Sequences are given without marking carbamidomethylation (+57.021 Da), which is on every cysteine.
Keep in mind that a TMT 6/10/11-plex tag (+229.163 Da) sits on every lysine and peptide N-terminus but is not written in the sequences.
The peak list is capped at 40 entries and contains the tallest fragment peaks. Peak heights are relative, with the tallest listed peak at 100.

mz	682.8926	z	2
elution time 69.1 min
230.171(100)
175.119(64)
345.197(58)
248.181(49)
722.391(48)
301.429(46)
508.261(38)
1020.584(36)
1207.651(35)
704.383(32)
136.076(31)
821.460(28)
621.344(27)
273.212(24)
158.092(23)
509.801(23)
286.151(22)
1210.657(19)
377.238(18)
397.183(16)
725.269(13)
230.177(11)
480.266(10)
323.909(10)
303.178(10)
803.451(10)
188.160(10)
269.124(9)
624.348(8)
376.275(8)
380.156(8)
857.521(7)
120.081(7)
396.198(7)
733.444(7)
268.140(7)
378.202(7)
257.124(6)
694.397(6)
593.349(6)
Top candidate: DYLTVLQQR
Estimated confidence: secure
PTMs: only the fixed ones
Intensity explained: 63%
Backbone bonds with an ion: 7 of 8
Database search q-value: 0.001
From protein: Ubiquitin carboxyl-terminal hydrolase 25 (Usp25, P57080)
Protein's organism: Mus musculus
What each peak is:
230.171(100) (tag ion)
175.119(64) (y1)
345.197(58) (b1)
248.181(49) (n/a)
722.391(48) (b4)
301.429(46) (n/a)
508.261(38) (b2)
1020.584(36) (y8)
1207.651(35) (n/a)
704.383(32) (b4-H2O)
136.076(31) (immonium Y)
821.460(28) (b5)
621.344(27) (b3)
273.212(24) (n/a)
158.092(23) (y1-NH3)
509.801(23) (n/a)
286.151(22) (y2-NH3)
1210.657(19) (n/a)
377.238(18) (n/a)
397.183(16) (n/a)
725.269(13) (n/a)
230.177(11) (n/a)
480.266(10) (a2)
323.909(10) (n/a)
303.178(10) (y2)
803.451(10) (b5-H2O)
188.160(10) (n/a)
269.124(9) (n/a)
624.348(8) (n/a)
376.275(8) (n/a)
380.156(8) (n/a)
857.521(7) (y7)
120.081(7) (n/a)
396.198(7) (n/a)
733.444(7) (n/a)
268.140(7) (n/a)
378.202(7) (internal YLT)
257.124(6) (internal QQ)
694.397(6) (a4)
593.349(6) (a3)

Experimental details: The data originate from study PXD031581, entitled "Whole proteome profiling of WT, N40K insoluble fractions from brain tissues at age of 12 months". The sample analysed here came from Mus musculus. Sample conditions: run type: fraction series; material: hippocampus; time: 12 months of age; extract: RIPA-insoluble fraction (8 M urea, 2% SDS); tmt mix: wild type and N40K transgenic; fraction: 15. Proteins were subjected to digestion with trypsin. These are HCD spectra acquired on Q Exactive HF.